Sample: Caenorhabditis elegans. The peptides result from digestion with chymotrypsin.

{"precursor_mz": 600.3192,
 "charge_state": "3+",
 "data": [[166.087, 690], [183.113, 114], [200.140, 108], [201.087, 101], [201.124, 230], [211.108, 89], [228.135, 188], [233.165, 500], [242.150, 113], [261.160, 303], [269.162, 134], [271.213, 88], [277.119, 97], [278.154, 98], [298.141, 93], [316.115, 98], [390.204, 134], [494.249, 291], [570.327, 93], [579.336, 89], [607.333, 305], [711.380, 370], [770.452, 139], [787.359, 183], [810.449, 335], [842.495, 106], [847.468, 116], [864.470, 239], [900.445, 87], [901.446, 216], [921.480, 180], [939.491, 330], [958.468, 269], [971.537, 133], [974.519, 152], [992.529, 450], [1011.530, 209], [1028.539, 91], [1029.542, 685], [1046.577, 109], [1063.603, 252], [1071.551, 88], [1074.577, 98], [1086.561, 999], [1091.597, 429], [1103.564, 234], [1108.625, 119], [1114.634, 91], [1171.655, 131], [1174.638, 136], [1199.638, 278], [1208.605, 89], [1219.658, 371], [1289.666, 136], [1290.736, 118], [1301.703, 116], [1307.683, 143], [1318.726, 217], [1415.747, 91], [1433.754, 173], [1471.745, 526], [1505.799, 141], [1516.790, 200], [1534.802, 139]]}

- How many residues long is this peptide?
  15 amino acid residues.

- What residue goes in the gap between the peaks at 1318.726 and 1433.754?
  A gap of 115.028 fits aspartate (D), residue mass 115.027.

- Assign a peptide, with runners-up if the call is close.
    AREHLEKQVQVDTVF	99%

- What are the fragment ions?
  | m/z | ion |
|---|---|
| 166.087 | y1 |
| 494.249 | b4 |
| 579.336 | a5 |
| 607.333 | b5 |
| 864.470 | b7 |
| 974.519 | b8-H2O |
| 992.529 | b8 |
| 1063.603 | a9 |
| 1074.577 | b9-NH3 |
| 1091.597 | b9 |
| 1219.658 | b10 |
| 1290.736 | a11 |
| 1301.703 | b11-NH3 |
| 1318.726 | b11 |
| 1415.747 | b12-H2O |
| 1433.754 | b12 |
| 1516.790 | b13-H2O |
| 1534.802 | b13 |

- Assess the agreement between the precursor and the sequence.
  Theoretical m/z 600.3197; mass error -0.9 ppm.

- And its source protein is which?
  Large ribosomal subunit protein uL3 (rpl-3, P50880), residues 197 to 211.

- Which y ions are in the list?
  y1.

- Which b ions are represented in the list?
  b4, b5, b7, b8, b9, b10, b11, b12 and b13.